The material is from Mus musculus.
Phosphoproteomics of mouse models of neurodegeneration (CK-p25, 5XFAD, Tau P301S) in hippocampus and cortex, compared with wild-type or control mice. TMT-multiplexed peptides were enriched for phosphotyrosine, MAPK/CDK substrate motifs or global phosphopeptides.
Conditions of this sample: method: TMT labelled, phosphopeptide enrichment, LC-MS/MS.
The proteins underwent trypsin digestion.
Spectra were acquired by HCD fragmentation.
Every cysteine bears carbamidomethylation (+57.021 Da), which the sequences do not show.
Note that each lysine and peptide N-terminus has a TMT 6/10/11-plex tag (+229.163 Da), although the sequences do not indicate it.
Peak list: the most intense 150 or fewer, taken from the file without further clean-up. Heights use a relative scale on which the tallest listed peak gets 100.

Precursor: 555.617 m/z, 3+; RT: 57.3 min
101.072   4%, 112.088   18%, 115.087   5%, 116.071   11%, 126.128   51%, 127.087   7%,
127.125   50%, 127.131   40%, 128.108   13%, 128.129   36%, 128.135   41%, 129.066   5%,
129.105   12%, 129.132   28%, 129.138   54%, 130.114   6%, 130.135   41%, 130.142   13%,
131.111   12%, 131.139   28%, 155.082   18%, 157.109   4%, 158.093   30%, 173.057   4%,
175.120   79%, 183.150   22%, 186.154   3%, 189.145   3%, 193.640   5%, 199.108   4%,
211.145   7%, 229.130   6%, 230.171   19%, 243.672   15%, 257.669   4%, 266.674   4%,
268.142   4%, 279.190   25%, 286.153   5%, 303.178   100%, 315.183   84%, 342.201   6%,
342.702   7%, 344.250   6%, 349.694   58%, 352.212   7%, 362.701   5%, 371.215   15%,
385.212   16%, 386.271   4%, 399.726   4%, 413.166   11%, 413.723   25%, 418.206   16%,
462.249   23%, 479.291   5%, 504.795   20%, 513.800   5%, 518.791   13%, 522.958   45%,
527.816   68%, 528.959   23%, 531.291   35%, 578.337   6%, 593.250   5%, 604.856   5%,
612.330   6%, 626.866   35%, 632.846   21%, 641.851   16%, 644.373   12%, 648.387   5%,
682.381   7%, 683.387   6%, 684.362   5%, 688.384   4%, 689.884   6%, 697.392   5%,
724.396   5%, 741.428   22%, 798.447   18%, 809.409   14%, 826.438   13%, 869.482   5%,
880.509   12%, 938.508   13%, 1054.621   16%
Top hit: RQDS(ph)AGPILDGAR (secure, 99%)
Mods: phosphorylation on S4 | Elemental formula: C63[13C]4H115N21[15N]O25P | Theoretical neutral mass: 1663.8246 Da | Intensity explained: 74% | Cleavages seen: 11 of 12 | Organism: Mus musculus
Peak annotations: 175.12 y1 | 303.18 y3 | 418.21 y4 | 531.29 y5 | 644.37 y6 | 741.43 y7 | 371.22 y7^2 | 798.45 y8 | 399.73 y8^2 | 869.48 y9 | 386.27 b1 | 193.64 b1^2 | 257.67 b2^2 | 315.18 b3^2 | 157.11 y1-18 | 158.09 y1-17 | 229.13 y2-17 | 286.15 y3-17 | 724.40 y7-17 | 362.70 y7-17^2 | 938.51 y10-98 | 612.33 b3-17 | 349.69 b4-98^2 | 385.21 b5-98^2 | 826.44 b6-98 | 413.72 b6-98^2 | 462.25 b7-98^2 | 518.79 b8-98^2 | 632.85 b10-98^2 | 522.96 parent-98^3 | 127.09 internal-GP-28 | 129.07 internal-AG | 155.08 internal-GP | 173.06 internal-DG | 183.15 internal-PI-28 | 211.15 internal-PI | 342.20 internal-ILD | 101.07 Q immonium | 112.09 R-17 immonium | 230.17 tag ion | 126.13 reporter ion | 127.13 reporter ion | 127.13 reporter ion | 128.13 reporter ion | 128.14 reporter ion | 129.13 reporter ion | 129.14 reporter ion | 130.14 reporter ion | 130.14 reporter ion | 131.14 reporter ion